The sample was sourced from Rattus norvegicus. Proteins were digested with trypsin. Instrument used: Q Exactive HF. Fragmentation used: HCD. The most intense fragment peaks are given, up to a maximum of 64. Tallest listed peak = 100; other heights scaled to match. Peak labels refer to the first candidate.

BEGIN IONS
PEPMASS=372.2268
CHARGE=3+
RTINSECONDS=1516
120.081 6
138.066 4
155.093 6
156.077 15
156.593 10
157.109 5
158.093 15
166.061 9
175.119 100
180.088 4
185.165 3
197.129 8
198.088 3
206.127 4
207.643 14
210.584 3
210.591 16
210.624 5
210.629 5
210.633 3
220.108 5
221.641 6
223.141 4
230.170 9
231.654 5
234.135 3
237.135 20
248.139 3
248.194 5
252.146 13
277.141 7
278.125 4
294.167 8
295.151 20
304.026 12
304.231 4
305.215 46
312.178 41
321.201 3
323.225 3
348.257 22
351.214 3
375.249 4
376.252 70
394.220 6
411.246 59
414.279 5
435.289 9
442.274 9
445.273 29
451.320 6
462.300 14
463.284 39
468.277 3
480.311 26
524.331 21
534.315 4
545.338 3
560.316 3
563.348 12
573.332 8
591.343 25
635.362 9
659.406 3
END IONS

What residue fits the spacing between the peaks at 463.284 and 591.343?
Measured gap 128.059 versus residue mass 128.059: a match to glutamine (Q).

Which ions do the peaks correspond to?
175.119 is y1 | 312.178 is y2 | 156.593 is y2++ | 411.246 is y3 | 206.127 is y3++ | 524.331 is y4 | 376.252 is b1 | 463.284 is b2 | 591.343 is b3 | 157.109 is y1-H2O | 158.093 is y1-NH3 | 294.167 is y2-H2O | 295.151 is y2-NH3 | 394.220 is y3-NH3 | 635.362 is y5-NH3 | 445.273 is b2-H2O | 573.332 is b3-H2O | 348.257 is a1 | 435.289 is a2 | 563.348 is a3 | 237.135 is int(VH) | 305.215 is tag ion

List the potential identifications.
(+304.21)-ASQIVHR
Certainty: 99%

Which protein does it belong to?
Acyl-coenzyme A amino acid N-acyltransferase 2 (Acnat2, Q5FVR5), residues 123 to 129 (not unique: other genes encoding it, 2).

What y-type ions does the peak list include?
y1, y2, y3 and y4.

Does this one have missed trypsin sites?
None were missed.